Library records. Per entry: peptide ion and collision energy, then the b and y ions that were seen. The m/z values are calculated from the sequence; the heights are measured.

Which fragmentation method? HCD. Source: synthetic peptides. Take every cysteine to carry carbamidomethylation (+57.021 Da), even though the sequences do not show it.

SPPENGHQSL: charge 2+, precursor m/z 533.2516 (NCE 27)
185.092 : 40 b2 / 219.134 : 3 y2 / 282.145 : 2 b3 /
347.193 : 2 y3 / 411.187 : 2 b4 / 424.188 : 8 b8 2+ /
441.209 : 25 y8 2+ / 467.704 : 5 b9 2+ / 489.736 : 34 y9 2+ /
525.230 : 3 b5 / 541.273 : 2 y5 / 655.316 : 5 y6 /
719.311 : 3 b7 / 784.358 : 4 y7 / 847.369 : 2 b8 /
881.411 : 100 y8

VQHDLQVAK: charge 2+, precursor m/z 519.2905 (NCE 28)
147.113 : 28 y1 / 218.150 : 12 y2 / 228.134 : 34 b2 /
365.193 : 10 b3 / 405.727 : 85 y7 2+ / 469.756 : 12 y8 2+ /
558.361 : 8 y5 / 593.304 : 14 b5 / 673.388 : 23 y6 /
721.363 : 11 b6 / 810.447 : 100 y7 / 891.468 : 9 b8

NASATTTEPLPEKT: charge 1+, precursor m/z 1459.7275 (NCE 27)
248.160 : 1 y2 / 344.156 : 1 b4 / 445.204 : 3 b5 /
474.256 : 31 y4 / 546.252 : 3 b6 / 587.340 : 1 y5 /
647.299 : 3 b7 / 684.393 : 100 y6 / 776.342 : 15 b8 /
813.435 : 12 y7 / 873.395 : 5 b9 / 914.483 : 12 y8 /
986.479 : 25 b10 / 1015.531 : 10 y9 / 1116.578 : 9 y10 /
1187.615 : 5 y11 / 1212.574 : 8 b12 / 1274.647 : 9 y12 /
1340.669 : 12 b13 / 1345.685 : 2 y13

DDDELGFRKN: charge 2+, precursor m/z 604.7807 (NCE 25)
133.061 : 12 y1 / 231.061 : 18 b2 / 261.156 : 6 y2 /
346.088 : 35 b3 / 367.719 : 6 y6 2+ / 417.257 : 12 y3 /
432.240 : 35 y7 2+ / 475.131 : 53 b4 / 489.754 : 71 y8 2+ /
538.754 : 12 b9 2+ / 547.267 : 59 y9 2+ / 564.325 : 12 y4 /
588.215 : 12 b5 / 621.347 : 100 y5 / 734.431 : 47 y6 /
863.473 : 12 y7 / 948.406 : 12 b8 / 978.500 : 6 y8

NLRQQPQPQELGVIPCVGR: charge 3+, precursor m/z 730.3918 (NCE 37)
175.119 : 20 y1 / 228.134 : 13 b2 / 232.140 : 7 y2 /
294.650 : 11 y5 2+ / 320.680 : 8 b5 2+ / 331.209 : 5 y3 /
369.206 : 5 b6 2+ / 384.235 : 14 b3 / 433.236 : 8 b7 2+ /
481.762 : 4 b8 2+ / 491.239 : 12 y4 / 512.294 : 10 b4 /
545.791 : 4 b9 2+ / 588.292 : 100 y5 / 610.313 : 4 b10 2+ /
640.353 : 75 b5 / 695.365 : 5 b12 2+ / 701.376 : 39 y6 /
737.405 : 8 b6 / 800.445 : 14 y7 / 801.442 : 10 b14 2+ /
857.466 : 87 y8 / 865.464 : 100 b7 / 970.550 : 37 y9 /
1090.575 : 5 b9 / 1099.593 : 24 y10 / 1219.618 : 8 b10 /
1227.651 : 5 y11 / 1324.704 : 25 y12

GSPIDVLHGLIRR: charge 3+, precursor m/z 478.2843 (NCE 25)
145.061 : 9 b2 / 432.780 : 6 y7 2+ / 482.314 : 9 y8 2+ /
539.828 : 59 y9 2+ / 596.370 : 32 y10 2+ / 644.896 : 100 y11 2+

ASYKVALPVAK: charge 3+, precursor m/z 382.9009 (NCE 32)
147.113 : 52 y1 / 159.076 : 15 b2 / 207.639 : 45 y4 2+ /
218.150 : 86 y2 / 310.674 : 1 b6 2+ / 317.218 : 30 y3 /
322.140 : 1 b3 / 413.281 : 5 y8 2+ / 414.271 : 100 y4 /
450.235 : 8 b4 / 527.355 : 7 y5 / 549.303 : 25 b5 /
598.392 : 13 y6 / 620.340 : 47 b6 / 697.461 : 16 y7 /
733.424 : 5 b7 / 825.556 : 4 y8

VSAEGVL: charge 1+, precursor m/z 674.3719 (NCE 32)
132.102 : 10 y1 / 187.108 : 21 b2 / 231.170 : 9 y2 /
258.145 : 31 b3 / 387.187 : 33 b4 / 417.234 : 6 y4 /
444.209 : 100 b5 / 543.277 : 25 b6

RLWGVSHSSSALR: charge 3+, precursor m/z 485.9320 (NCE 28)
175.119 : 12 y1 / 350.200 : 3 b6 2+ / 359.240 : 3 y3 /
379.201 : 29 y7 2+ / 418.730 : 32 b7 2+ / 422.717 : 18 y8 2+ /
446.272 : 14 y4 / 462.246 : 24 b8 2+ / 472.251 : 1 y9 2+ /
500.762 : 1 y10 2+ / 505.762 : 3 b9 2+ / 513.293 : 18 b4 /
533.304 : 50 y5 / 549.278 : 4 b10 2+ / 584.797 : 7 b11 2+ /
593.802 : 3 y11 2+ / 612.362 : 30 b5 / 620.336 : 100 y6 /
650.344 : 3 y12 2+ / 699.394 : 63 b6 / 757.395 : 11 y7 /
836.453 : 1 b7 / 844.427 : 6 y8

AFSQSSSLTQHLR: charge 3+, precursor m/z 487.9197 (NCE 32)
175.119 : 27 y1 / 213.135 : 1 y3 2+ / 219.113 : 45 b2 /
288.203 : 19 y2 / 306.145 : 6 b3 / 327.688 : 9 y5 2+ /
384.230 : 10 y6 2+ / 425.262 : 40 y3 / 427.746 : 15 y7 2+ /
471.262 : 21 y8 2+ / 514.778 : 53 y9 2+ / 521.235 : 2 b5 /
553.320 : 39 y4 / 578.807 : 9 y10 2+ / 622.323 : 50 y11 2+ /
654.368 : 83 y5 / 767.452 : 31 y6 / 854.484 : 44 y7 /
941.516 : 47 y8 / 1028.548 : 100 y9

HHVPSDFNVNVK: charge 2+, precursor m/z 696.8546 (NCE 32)
147.113 : 11 y1 / 246.181 : 6 y2 / 275.125 : 90 b2 /
360.224 : 14 y3 / 374.194 : 37 b3 / 410.690 : 3 b7 2+ /
459.293 : 5 y4 / 467.712 : 16 b8 2+ / 517.246 : 8 b9 2+ /
573.336 : 5 y5 / 574.268 : 4 b10 2+ / 628.325 : 9 y11 2+ /
673.305 : 4 b6 / 720.404 : 8 y6 / 820.374 : 4 b7 /
922.463 : 3 y8 / 934.417 : 11 b8 / 1019.516 : 100 y9 /
1033.485 : 4 b9 / 1118.584 : 34 y10 / 1147.528 : 7 b10 /
1246.596 : 3 b11 / 1255.643 : 5 y11

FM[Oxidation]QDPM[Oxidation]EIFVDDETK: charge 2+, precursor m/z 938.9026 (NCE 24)
147.113 : 6 y1 / 248.160 : 14 y2 / 295.111 : 70 b2 /
377.203 : 6 y3 / 423.170 : 22 b3 / 492.230 : 20 y4 /
538.197 : 90 b4 / 607.257 : 53 y5 / 670.308 : 21 y11 2+ /
706.325 : 33 y6 / 727.821 : 2 y12 2+ / 782.285 : 5 b6 /
791.851 : 18 y13 2+ / 853.394 : 81 y7 / 865.368 : 10 y14 2+ /
911.327 : 11 b7 / 966.478 : 20 y8 / 1024.411 : 29 b8 /
1095.520 : 12 y9 / 1171.480 : 8 b9 / 1242.556 : 5 y10 /
1270.548 : 10 b10 / 1339.609 : 100 y11 / 1385.575 : 3 b11 /
1454.635 : 25 y12 / 1500.602 : 1 b12 / 1582.694 : 20 y13 /
1629.645 : 2 b13

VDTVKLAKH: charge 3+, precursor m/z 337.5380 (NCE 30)
156.077 : 100 y1 / 215.103 : 7 b2 / 284.172 : 7 y2 /
298.698 : 7 y5 2+ / 316.150 : 3 b3 / 348.232 : 6 y6 2+ /
355.209 : 12 y3 / 398.756 : 7 y7 2+ / 456.269 : 16 y8 2+ /
468.293 : 16 y4 / 596.388 : 24 y5 / 695.456 : 6 y6

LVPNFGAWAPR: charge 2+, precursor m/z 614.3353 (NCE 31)
175.119 : 2 y1 / 213.160 : 12 b2 / 272.172 : 14 y2 /
343.209 : 16 y3 / 402.711 : 1 y7 2+ / 508.259 : 100 y9 2+ /
529.288 : 31 y4 / 557.793 : 2 y10 2+ / 600.325 : 15 y5 /
657.347 : 51 y6 / 804.415 : 63 y7 / 918.458 : 41 y8 /
1015.511 : 69 y9